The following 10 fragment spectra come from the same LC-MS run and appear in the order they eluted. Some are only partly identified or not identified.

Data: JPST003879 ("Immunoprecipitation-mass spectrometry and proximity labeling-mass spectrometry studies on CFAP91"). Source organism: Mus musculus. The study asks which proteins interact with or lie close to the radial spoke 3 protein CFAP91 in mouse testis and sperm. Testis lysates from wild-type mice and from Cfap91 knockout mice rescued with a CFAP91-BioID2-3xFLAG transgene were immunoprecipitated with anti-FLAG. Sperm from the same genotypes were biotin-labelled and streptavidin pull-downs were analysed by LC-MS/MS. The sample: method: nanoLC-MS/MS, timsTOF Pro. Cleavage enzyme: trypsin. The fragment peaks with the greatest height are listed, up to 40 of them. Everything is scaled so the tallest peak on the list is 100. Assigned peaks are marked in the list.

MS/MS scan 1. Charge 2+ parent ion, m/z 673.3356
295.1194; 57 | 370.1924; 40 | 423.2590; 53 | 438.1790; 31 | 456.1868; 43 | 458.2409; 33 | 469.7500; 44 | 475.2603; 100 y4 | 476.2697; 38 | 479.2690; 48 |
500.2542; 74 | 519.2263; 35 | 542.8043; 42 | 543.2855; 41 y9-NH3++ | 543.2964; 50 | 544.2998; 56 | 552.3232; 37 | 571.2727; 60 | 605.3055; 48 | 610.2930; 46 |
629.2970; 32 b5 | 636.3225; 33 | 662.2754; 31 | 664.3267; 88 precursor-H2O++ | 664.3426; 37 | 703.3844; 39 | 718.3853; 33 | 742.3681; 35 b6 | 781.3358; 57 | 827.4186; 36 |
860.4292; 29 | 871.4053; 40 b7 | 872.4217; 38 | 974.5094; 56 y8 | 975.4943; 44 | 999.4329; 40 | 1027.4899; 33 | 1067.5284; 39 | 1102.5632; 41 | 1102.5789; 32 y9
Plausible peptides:
1. D[Carbamidomethyl]AQEKLEQAEK (very weak, 25%)
2. [Carbamidomethyl]-DAQEKLEQAEK (very weak, 5%)
3. none of these (moderate, 70%)

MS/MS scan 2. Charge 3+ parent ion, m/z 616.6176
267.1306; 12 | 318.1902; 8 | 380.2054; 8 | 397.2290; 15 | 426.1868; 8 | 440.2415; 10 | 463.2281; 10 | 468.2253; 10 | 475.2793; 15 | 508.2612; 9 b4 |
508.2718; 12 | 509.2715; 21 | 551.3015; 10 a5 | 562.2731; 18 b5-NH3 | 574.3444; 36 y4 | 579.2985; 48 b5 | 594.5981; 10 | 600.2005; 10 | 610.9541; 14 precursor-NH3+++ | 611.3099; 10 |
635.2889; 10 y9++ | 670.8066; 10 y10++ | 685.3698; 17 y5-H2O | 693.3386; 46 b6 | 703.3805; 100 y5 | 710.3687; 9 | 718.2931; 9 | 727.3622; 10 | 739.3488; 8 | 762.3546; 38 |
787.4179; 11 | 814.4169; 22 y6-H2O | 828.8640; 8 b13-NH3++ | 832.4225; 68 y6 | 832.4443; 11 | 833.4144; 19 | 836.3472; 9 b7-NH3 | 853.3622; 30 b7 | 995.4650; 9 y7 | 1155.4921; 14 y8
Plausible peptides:
1. HELQANC[Carbamidomethyl]YEEVKD[Carbamidomethyl]R (very weak, 25%)
2. HELQANC[Carbamidomethyl]YEEVK[Carbamidomethyl]DR (very weak, 15%)
3. none of these (weak, 60%)

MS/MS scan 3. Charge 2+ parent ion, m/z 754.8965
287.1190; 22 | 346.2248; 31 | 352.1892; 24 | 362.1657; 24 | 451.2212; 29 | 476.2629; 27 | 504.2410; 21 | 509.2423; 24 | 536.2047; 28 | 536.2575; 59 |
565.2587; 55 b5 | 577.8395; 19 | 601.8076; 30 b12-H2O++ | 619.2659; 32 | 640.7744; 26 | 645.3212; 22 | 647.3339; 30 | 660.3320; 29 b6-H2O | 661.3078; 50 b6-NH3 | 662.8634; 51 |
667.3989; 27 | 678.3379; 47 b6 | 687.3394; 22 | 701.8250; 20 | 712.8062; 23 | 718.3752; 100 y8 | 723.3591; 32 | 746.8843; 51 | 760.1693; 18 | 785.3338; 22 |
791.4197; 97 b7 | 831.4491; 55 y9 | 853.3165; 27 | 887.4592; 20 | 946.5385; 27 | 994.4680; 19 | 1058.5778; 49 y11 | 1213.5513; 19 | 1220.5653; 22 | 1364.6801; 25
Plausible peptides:
1. GAH[Carbamidomethyl]QNIIPSSTGAAK (very weak, 20%)
2. [Carbamidomethyl]-GAHQNIIPSSTGAAK (very weak, 5%)
3. none of these (moderate, 75%)

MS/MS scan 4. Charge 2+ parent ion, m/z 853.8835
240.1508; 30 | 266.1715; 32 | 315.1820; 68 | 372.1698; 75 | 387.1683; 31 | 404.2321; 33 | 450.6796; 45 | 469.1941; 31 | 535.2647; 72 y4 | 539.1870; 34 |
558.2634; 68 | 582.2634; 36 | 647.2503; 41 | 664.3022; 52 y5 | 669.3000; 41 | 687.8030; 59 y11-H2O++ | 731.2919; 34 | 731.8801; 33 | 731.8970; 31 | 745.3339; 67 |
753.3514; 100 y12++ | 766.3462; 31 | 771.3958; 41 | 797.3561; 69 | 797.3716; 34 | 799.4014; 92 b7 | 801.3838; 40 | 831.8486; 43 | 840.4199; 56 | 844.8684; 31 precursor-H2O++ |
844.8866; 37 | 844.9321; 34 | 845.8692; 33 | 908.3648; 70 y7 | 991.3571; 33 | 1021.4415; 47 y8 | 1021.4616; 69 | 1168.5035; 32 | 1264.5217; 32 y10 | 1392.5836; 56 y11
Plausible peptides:
1. NSLQDQLDEEME[Carbamidomethyl]AK (very weak, 35%)
2. NSLQDQLDEEM[Carbamidomethyl]EAK (very weak, 25%)
3. NSLQDQLDEE[Carbamidomethyl]MEAK (very weak, 10%)
4. none of these (very weak, 30%)

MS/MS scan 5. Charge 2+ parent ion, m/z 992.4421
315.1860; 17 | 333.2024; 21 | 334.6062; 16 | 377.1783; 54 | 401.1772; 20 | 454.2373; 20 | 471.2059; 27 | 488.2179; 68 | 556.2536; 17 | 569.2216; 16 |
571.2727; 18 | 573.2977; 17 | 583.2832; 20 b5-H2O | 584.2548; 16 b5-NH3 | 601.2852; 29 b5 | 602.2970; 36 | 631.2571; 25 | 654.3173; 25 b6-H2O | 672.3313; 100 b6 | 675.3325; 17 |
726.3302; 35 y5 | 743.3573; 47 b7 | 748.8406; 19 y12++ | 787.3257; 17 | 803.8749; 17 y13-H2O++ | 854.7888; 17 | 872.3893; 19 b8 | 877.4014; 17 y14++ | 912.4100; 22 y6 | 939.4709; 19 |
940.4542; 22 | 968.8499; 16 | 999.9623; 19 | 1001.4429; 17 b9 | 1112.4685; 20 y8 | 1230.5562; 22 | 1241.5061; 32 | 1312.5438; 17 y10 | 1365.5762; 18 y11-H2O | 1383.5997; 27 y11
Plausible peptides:
1. TEEQIAAEEAWYE[Carbamidomethyl]TEK (very weak, 35%)
2. TEEQIAAEEAWYETE[Carbamidomethyl]K (very weak, 35%)
3. none of these (very weak, 30%)

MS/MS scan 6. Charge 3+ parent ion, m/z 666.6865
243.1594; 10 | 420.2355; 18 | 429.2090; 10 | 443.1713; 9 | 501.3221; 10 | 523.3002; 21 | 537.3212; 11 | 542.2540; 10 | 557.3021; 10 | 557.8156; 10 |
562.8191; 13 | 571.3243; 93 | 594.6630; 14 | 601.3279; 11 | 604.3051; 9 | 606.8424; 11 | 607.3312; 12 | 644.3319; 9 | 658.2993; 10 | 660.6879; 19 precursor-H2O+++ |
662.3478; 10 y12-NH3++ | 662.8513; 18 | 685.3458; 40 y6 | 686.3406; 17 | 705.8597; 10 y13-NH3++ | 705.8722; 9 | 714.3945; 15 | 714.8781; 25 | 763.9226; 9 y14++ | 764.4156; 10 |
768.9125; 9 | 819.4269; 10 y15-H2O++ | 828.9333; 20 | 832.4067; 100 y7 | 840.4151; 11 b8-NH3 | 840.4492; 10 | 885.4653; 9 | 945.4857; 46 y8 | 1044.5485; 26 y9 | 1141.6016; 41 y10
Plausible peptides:
1. QTLEVSQAPVIFSH[Carbamidomethyl]SAAR (very weak, 35%)
2. none of these (moderate, 65%)

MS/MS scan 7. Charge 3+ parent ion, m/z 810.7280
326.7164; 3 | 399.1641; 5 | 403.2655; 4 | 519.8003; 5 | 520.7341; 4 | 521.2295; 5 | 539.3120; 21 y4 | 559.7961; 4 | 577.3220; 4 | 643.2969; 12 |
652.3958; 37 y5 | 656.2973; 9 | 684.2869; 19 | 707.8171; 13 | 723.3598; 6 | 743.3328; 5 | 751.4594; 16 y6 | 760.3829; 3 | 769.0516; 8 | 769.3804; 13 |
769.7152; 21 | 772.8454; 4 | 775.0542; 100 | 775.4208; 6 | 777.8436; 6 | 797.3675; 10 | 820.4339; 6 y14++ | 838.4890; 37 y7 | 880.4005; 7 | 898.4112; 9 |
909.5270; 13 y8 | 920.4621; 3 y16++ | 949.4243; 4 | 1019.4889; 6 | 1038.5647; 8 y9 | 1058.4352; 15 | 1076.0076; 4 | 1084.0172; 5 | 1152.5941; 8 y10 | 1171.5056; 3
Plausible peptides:
1. KAEDM[Oxidation]AELTC[Carbamidomethyl]LNEASVLHNLR (strong, 90%)

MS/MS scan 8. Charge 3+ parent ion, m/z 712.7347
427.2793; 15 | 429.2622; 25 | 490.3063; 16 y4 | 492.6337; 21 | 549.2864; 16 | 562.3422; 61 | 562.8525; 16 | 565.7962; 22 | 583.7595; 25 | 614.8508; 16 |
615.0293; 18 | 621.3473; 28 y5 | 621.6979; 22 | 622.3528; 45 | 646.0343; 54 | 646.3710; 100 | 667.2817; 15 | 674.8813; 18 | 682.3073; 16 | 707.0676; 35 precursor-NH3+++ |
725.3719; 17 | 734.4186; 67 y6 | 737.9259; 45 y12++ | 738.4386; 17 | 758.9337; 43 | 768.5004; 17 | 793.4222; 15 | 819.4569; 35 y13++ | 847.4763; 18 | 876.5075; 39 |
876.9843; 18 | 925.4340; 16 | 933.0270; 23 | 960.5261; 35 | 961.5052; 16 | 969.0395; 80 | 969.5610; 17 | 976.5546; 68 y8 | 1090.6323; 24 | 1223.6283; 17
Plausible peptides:
1. TVGQLYKEQLGK[Carbamidomethyl]LMTTLR (very weak, 35%)
2. none of these (moderate, 65%)

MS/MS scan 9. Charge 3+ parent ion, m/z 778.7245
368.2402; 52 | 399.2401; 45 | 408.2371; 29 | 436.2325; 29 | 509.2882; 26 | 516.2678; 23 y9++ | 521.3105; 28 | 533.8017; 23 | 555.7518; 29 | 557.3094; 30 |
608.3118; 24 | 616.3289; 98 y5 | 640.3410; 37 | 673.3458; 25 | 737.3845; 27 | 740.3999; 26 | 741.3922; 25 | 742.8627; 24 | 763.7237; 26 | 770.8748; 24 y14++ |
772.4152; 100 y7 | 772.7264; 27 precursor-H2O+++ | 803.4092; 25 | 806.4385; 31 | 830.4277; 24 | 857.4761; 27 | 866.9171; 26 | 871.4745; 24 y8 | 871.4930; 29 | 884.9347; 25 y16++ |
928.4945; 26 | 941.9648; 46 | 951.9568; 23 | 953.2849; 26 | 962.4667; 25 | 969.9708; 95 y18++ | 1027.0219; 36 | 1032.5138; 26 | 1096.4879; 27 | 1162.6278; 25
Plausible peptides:
1. [Carbamidomethyl]-GPAIGIDLGTTYSC[Carbamidomethyl]VGVFQHGK (weak, 40%)
2. none of these (weak, 60%)

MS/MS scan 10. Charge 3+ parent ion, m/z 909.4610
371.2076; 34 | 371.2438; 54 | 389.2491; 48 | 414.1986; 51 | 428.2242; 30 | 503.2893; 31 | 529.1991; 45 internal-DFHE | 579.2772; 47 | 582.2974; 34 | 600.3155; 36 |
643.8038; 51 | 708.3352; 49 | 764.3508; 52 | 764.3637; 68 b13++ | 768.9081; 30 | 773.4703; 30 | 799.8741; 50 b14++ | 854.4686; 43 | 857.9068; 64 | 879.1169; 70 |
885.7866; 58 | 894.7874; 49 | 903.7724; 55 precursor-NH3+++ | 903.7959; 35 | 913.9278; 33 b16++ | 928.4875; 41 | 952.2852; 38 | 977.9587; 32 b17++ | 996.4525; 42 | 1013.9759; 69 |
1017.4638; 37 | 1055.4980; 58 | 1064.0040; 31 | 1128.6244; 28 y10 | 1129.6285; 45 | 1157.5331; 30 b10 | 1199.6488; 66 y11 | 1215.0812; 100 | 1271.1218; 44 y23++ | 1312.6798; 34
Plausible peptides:
1. [Carbamidomethyl]-KLEGDASDFHEQIADLQAQIAELK (very weak, 25%)
2. none of these (moderate, 75%)